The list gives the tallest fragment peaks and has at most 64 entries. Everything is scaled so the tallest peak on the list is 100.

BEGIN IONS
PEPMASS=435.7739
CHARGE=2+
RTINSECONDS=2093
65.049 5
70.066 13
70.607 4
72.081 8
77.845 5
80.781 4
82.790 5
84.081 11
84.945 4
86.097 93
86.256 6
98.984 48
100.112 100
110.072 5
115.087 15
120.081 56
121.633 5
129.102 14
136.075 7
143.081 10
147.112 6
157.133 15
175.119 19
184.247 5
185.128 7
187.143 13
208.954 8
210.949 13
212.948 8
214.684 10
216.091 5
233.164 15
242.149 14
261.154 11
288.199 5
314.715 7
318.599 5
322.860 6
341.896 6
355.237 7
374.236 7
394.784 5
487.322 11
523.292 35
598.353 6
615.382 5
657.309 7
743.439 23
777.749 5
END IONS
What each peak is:
84.081	imm. K-NH3
86.097	imm. L/I
115.087	a2
129.102	y1-H2O
143.081	b2
147.112	y1
261.154	y2
374.236	y3
487.322	y4
598.353	y5-NH3
615.382	y5
Shortlist:
1. AALQILNK: 99%
Formula: C39H71N11O11
Theoretical neutral mass: 869.5335 Da
Mass error: -0.2 ppm
Matched intensity: 27%
Backbone bonds with an ion: 6 of 7
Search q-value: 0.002
Species: Aspergillus brasiliensis
Order not fixed by the main ion series: none

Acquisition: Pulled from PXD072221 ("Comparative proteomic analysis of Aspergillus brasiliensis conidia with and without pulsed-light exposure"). Taxonomy: Aspergillus brasiliensis CBS 101740. Sample conditions: strain: CBS 101740; material: conidia; treatment: pulsed light; dose: 1.24 J/cm2. The protease used was trypsin. The instrument was Q Exactive HF.